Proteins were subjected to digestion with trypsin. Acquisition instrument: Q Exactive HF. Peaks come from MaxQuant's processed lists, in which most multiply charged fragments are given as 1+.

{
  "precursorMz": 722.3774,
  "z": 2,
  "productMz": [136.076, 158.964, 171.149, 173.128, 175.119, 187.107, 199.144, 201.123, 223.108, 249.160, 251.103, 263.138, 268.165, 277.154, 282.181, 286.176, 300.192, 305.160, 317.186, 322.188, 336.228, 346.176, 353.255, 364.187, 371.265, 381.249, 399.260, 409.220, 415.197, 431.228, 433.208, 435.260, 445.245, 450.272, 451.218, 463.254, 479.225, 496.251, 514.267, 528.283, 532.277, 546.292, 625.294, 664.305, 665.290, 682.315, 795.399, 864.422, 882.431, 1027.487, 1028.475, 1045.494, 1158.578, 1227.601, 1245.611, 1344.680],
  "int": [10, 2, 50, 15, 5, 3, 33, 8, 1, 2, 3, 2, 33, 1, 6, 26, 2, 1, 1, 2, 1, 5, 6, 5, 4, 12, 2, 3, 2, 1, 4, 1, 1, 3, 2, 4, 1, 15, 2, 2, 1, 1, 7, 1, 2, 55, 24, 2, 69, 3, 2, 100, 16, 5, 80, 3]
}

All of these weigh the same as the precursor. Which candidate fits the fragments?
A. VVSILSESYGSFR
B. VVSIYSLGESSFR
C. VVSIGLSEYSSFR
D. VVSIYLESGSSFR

Chosen: B (VVSIYSLGESSFR). Totals of matched b and y ions: 10 for A, 15 for B, 11 for C and 12 for D.

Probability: 99%
Assignments:
ion	m/z
Imm-Y	136.076
a2	171.149
internal SI-CO	173.128
y1	175.119
internal VS	187.107
b2	199.144
internal SI	201.123
internal YS-CO	223.108
internal IY-CO	249.160
internal YS	251.103
b3-H2O	268.165
internal IY	277.154
internal VSI-H2O	282.181
b3	286.176
internal VSI	300.192
y2-NH3	305.160
y2	322.188
internal SIY-H2O	346.176
internal SIY	364.187
a4	371.265
b4-H2O	381.249
b4	399.260
y3	409.220
y8-NH3²⁺	433.208
internal SIYS	451.218
internal VSIY	463.254
y4-NH3	479.225
y4	496.251
y5	625.294
y6-H2O	664.305
y6-NH3	665.290
y6	682.315
y7	795.399
y8-H2O	864.422
y8	882.431
y9-H2O	1027.487
y9-NH3	1028.475
y9	1045.494
y10	1158.578
y11-H2O	1227.601
y11	1245.611
y12	1344.680